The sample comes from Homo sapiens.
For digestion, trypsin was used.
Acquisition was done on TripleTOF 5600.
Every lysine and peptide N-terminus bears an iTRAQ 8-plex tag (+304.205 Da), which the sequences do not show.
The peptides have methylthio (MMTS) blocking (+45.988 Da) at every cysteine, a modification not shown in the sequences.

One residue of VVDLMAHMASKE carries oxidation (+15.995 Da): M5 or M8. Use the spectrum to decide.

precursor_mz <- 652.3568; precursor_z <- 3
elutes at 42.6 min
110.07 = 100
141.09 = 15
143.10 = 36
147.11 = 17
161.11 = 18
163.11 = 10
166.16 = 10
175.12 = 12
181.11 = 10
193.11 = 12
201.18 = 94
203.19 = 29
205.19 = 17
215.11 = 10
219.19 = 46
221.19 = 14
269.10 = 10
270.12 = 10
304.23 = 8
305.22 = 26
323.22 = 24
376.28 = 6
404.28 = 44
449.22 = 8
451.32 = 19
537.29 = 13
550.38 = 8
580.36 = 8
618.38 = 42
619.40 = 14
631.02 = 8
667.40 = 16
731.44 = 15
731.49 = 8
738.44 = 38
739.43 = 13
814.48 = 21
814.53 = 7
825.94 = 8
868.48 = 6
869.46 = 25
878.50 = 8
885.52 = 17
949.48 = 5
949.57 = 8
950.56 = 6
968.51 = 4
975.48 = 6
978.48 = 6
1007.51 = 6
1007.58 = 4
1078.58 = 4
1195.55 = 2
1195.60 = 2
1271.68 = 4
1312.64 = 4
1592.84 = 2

Result: site M5, VVDLM(ox)AHMASKE. The ions y5 at 869.46 and b5 at 878.50 fit M5 and not M8.

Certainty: 0.99
What each peak is:
110.07,imm(H)
404.28,b1
580.36,y2
618.38,b3
667.40,y3
738.44,y4
869.46,y5
878.50,b5